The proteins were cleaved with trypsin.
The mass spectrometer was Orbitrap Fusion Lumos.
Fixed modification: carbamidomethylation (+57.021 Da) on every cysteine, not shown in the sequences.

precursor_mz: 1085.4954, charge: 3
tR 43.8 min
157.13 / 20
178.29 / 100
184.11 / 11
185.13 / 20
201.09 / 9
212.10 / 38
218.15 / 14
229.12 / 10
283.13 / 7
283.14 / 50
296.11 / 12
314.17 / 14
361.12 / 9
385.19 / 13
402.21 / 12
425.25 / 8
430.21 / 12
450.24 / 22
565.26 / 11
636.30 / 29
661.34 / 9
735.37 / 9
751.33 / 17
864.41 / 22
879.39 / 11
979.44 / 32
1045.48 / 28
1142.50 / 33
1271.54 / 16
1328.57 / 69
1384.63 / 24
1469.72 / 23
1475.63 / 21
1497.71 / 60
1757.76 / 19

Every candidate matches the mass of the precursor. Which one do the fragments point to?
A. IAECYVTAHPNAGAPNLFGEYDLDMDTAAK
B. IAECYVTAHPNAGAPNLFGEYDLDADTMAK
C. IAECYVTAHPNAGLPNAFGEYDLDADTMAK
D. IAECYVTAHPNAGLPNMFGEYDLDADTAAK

Choice C, IAECYVTAHPNAGLPNAFGEYDLDADTMAK.

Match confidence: 99%
Ion assignments:
a2 157.13
int. PN-CO 184.11
b2 185.13
int. AE 201.09
int. PN 212.10
y2 218.15
int. DL 229.12
y5(2+) 283.13
int. PNA 283.14
b3 314.17
int. AEC 361.12
int. PNAF 430.21
y4 450.24
y5 565.26
y6 636.30
y7 751.33
y8 864.41
y16(2+) 879.39
y9 979.44
b9 1045.48
y10 1142.50
y11 1271.54
y12 1328.57
b13 1384.63
a14 1469.72
y13 1475.63
b14 1497.71
y16 1757.76